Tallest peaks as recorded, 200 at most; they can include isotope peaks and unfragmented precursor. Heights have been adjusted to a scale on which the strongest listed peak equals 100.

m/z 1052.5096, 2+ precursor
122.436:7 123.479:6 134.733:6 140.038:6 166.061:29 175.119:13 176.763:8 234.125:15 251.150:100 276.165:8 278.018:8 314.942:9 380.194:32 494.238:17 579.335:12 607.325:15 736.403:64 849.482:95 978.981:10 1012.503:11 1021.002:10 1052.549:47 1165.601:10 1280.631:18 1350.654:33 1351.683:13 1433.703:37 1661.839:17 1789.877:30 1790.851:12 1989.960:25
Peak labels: 175.119 -> y1, 276.165 -> y2, 736.403 -> y6, 849.482 -> y7, 1165.601 -> y10, 1350.654 -> y12, 251.150 -> b2, 380.194 -> b3, 494.238 -> b4, 607.325 -> b5, 1433.703 -> y13-CH4SO, 1789.877 -> y16-CH4SO
ID: LHENLM(ox)ANNSDLPSYLTR - possible, 50%; else LHENLM(ox)ANNSDLPSYITR - possible, 50%
Measured neutral mass: 2103.005 Da

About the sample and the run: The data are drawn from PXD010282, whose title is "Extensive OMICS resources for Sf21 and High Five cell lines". Species in the dataset: Spodoptera frugiperda and Trichoplusia ni. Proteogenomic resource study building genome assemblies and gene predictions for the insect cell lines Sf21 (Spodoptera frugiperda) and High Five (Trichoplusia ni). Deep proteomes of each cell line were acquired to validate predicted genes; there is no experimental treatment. Sample details: strain: High Five; material: cells; extract: tryptic peptides, high pH reversed-phase prefractionated; method: MaxQuant Andromeda peak list, HCD FTMS. Proteins were proteolysed with trypsin. Fragments with a clear isotope pattern were recalculated as singly charged ions.